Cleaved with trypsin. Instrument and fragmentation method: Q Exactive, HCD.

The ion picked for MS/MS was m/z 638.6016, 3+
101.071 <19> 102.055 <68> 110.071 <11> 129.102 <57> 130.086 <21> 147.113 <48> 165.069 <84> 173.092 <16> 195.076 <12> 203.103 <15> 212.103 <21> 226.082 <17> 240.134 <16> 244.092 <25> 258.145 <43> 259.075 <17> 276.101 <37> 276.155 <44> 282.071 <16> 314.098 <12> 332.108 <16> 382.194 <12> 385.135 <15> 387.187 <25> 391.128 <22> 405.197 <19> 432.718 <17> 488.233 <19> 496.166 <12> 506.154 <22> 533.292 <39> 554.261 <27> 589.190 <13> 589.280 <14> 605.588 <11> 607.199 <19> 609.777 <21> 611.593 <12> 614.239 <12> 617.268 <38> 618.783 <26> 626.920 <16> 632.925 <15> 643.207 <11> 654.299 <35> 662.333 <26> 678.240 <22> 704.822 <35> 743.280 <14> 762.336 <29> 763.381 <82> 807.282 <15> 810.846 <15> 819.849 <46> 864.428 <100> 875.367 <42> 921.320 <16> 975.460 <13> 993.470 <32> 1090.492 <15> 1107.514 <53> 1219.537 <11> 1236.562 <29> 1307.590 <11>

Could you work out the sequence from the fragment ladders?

The 3+ precursor at m/z 638.6016 corresponds to a neutral mass of 1912.783 Da.

The y-ion series, read from the C-terminus, with a start of 19.018 (water plus a proton):
y1 147.113: +128.095 = K
y2 276.155: +129.042 = E
y3 405.197: +129.042 = E
y4 533.292: +128.095 = K
y5 662.333: +129.041 = E
y6 763.381: +101.048 = T
y7 864.428: +101.047 = T
y8 993.470: +129.042 = E
y9 1107.514: +114.044 = N
y10 1236.562: +129.048 = E
y11 1307.590: +71.028 = A
MH+ - last y ion: 606.20 = an open gap

b fragments, read from the N-terminus, starting with one proton (1.007):
b2 276.101: +275.094 = a mass that would fit M(+15.99) + Q
b3 391.128: +115.027 = perhaps D
b4 506.154: +115.026 = D
b5 607.199: +101.045 = T
b6 678.240: +71.041 = A
b7 807.282: +129.042 = E
b8 921.320: +114.038 = N

That gives <gap 275.094><gap 115.027>DTAENETTEKEEK; these steps do not settle the rest.

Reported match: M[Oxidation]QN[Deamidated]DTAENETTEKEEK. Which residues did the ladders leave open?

275.094 = M[Oxidation]Q (calculated 275.094)
115.027 = N[Deamidated] (calculated 115.027)
The whole peptide comes to 1912.784 Da, against 1912.783 measured.

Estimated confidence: 99%
Annotation: 101.071 is imm. Q | 102.055 is imm. E | 129.102 is y1-H2O | 130.086 is y1-NH3 | 147.113 is y1 | 173.092 is TA internal | 203.103 is y3++ | 212.103 is b2-CH4SO | 244.092 is QN[Deamidated] internal | 258.145 is y2-H2O | 259.075 is b2-NH3 | 276.101 is b2 | 276.155 is y2 | 314.098 is N[Deamidated]DT-H2O internal | 332.108 is N[Deamidated]DT internal | 382.194 is y6++ | 387.187 is y3-H2O | 391.128 is b3 | 405.197 is y3 | 432.718 is y7++ | 488.233 is y8-H2O++ | 506.154 is b4 | 533.292 is y4 | 554.261 is y9++ | 589.190 is b5-H2O | 607.199 is b5 | 609.777 is y10-H2O++ | 614.239 is b6-CH4SO | 617.268 is p-CH4SO+++ | 618.783 is y10++ | 632.925 is p-NH3+++ | 654.299 is y11++ | 662.333 is y5 | 678.240 is b6 | 704.822 is y12++ | 743.280 is b7-CH4SO | 762.336 is y13++ | 763.381 is y6 | 807.282 is b7 | 810.846 is y14-H2O++ | 819.849 is y14++ | 864.428 is y7 | 875.367 is y15-NH3++ | 921.320 is b8 | 975.460 is y8-H2O | 993.470 is y8 | 1090.492 is y9-NH3 | 1107.514 is y9 | 1219.537 is y10-NH3 | 1236.562 is y10 | 1307.590 is y11